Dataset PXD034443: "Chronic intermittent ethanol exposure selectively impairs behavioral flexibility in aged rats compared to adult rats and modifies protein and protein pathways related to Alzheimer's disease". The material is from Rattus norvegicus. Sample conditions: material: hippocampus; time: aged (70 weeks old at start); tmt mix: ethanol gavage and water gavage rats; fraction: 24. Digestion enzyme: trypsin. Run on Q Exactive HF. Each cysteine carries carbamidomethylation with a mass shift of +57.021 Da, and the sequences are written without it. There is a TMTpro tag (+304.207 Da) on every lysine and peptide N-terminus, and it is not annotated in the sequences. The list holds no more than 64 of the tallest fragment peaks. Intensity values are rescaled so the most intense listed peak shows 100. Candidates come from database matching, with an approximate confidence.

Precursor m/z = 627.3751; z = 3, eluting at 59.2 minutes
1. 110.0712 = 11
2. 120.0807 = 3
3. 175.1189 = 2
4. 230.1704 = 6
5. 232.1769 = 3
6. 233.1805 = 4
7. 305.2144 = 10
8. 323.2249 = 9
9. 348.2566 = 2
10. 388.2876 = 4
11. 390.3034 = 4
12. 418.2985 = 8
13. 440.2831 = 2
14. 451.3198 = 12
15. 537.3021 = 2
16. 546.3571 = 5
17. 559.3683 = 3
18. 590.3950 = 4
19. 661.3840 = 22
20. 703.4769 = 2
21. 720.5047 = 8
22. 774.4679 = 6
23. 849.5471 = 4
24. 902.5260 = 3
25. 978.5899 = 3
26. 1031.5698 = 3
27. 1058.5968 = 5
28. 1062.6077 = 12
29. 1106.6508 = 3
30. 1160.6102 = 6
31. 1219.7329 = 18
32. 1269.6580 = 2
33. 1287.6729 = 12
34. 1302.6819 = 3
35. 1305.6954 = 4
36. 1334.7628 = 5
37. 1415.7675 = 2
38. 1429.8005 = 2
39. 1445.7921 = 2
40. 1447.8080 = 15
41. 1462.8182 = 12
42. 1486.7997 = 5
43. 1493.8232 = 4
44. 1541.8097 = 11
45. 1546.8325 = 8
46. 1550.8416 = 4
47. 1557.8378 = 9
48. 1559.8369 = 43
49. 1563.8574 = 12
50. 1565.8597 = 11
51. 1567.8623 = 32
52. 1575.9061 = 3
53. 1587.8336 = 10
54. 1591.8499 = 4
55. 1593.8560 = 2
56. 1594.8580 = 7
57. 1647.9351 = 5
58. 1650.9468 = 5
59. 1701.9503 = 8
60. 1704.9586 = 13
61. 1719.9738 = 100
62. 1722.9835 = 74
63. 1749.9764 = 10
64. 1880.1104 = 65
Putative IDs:
1) LQDIQEEIRK 99%
PTMs: only the fixed ones
Molecular formula: C70[13C]14H144N18[15N]4O25
Calculated monoisotopic mass: 1879.1024 Da
Error: +0.6 ppm
Bonds covered: 8 of 9
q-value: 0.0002
Precursor neutral mass: 1879.103 Da
Ions assigned: 451.3198 is y_1, 720.5047 is y_3, 849.5471 is y_4, 978.5899 is y_5, 1106.6508 is y_6, 1219.7329 is y_7, 1334.7628 is y_8, 1462.8182 is y_9, 418.2985 is b_1, 546.3571 is b_2, 661.3840 is b_3, 774.4679 is b_4, 902.5260 is b_5, 1031.5698 is b_6, 1160.6102 is b_7, 1429.8005 is b_9, 590.3950 is y_2-NH3, 703.4769 is y_3-NH3, 1445.7921 is y_9-NH3, 390.3034 is a_1, 1880.1104 is parent, 305.2144 is tag ion